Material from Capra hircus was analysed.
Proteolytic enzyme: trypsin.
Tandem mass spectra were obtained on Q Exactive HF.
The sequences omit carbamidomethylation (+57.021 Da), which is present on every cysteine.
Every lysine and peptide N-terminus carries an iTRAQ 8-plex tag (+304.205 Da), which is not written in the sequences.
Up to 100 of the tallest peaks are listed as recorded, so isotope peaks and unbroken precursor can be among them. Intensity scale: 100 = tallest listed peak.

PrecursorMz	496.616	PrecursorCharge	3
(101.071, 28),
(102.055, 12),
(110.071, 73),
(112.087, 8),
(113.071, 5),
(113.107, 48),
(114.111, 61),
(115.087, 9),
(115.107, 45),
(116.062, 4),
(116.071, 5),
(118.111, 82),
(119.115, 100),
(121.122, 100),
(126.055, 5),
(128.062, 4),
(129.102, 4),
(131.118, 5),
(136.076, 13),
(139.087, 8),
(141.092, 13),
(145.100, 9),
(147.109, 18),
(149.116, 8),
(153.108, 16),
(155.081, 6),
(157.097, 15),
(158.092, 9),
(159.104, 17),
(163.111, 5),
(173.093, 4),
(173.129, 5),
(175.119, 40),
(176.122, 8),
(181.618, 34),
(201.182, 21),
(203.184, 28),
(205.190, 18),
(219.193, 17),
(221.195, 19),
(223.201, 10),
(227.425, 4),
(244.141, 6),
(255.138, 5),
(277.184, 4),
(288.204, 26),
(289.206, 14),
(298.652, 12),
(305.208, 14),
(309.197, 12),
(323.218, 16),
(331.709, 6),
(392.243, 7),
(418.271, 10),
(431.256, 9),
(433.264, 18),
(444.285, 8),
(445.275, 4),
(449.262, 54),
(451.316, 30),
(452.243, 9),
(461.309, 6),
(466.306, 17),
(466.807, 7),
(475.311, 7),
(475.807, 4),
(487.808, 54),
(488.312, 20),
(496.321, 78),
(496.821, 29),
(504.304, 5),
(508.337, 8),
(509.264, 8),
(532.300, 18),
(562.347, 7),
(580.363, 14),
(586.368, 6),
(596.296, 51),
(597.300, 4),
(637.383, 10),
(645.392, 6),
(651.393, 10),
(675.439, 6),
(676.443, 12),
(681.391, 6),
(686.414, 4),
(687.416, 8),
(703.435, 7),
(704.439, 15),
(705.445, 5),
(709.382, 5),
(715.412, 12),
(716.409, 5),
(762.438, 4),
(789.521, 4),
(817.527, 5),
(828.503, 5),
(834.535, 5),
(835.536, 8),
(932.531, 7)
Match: SGM(ox)LQAEK, probability 99%
Mods: oxidation on M3 | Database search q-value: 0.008 | Neutral mass: 1486.826 Da | Stretches of unproven order: none
Marked peaks: y1 451.316, y2 580.363, y3 651.393, b1 392.243, b2 449.262, b3 596.296, b4 709.382, y2-H2O 562.347, b2-H2O 431.256, b3-CH4SO 532.300, a4 681.391, imm. Q 101.071, imm. E 102.055, reporter ion 113.107, reporter ion 114.111, reporter ion 115.107, reporter ion 118.111, reporter ion 119.115, reporter ion 121.122, b3+i 597.300